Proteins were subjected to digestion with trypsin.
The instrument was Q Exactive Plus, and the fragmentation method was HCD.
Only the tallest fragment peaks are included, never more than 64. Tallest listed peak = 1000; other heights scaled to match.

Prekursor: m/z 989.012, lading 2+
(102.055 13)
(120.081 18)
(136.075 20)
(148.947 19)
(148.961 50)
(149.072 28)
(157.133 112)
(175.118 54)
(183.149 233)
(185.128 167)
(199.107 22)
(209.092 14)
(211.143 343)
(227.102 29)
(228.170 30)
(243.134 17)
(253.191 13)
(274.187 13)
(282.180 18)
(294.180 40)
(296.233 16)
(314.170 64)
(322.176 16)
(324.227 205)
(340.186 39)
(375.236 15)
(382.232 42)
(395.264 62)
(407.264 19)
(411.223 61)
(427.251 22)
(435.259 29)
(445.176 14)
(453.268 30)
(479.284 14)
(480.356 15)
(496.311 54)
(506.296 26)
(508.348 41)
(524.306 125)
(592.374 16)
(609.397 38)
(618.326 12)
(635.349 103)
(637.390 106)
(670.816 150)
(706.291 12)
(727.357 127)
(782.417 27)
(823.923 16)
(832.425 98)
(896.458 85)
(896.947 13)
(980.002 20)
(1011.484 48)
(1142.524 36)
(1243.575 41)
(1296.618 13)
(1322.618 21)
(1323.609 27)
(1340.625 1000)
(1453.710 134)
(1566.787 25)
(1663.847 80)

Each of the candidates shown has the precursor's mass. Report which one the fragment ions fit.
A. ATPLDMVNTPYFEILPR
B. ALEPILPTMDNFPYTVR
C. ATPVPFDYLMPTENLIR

B

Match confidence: 0.99
Interpreted peaks:
* 102.06 = imm E
* 120.08 = imm F
* 136.08 = imm Y
* 157.13 = a2
* 175.12 = y1
* 183.15 = int. PI-28
* 185.13 = b2
* 199.11 = int. PT
* 209.09 = int. EP-18
* 211.14 = int. PI
* 227.10 = int. EP
* 243.13 = int. LE
* 274.19 = y2
* 314.17 = b3
* 322.18 = int. LEP-18
* 324.23 = int. PIL
* 340.19 = int. LEP
* 375.24 = y3
* 411.22 = b4
* 445.18 = int. PTMD
* 453.27 = int. LEPI
* 496.31 = a5
* 506.30 = b5-18
* 524.31 = b5
* 609.40 = a6
* 618.33 = y5-17
* 635.35 = y5
* 637.39 = b6
* 670.82 = y11^2+
* 727.36 = y12^2+
* 782.42 = y6
* 832.43 = y14^2+
* 896.46 = y7
* 896.95 = y15^2+
* 980.00 = parent-18^2+
* 1011.48 = y8
* 1142.52 = y9
* 1243.58 = y10
* 1322.62 = y11-18
* 1323.61 = y11-17
* 1340.63 = y11
* 1453.71 = y12
* 1566.79 = y13
* 1663.85 = y14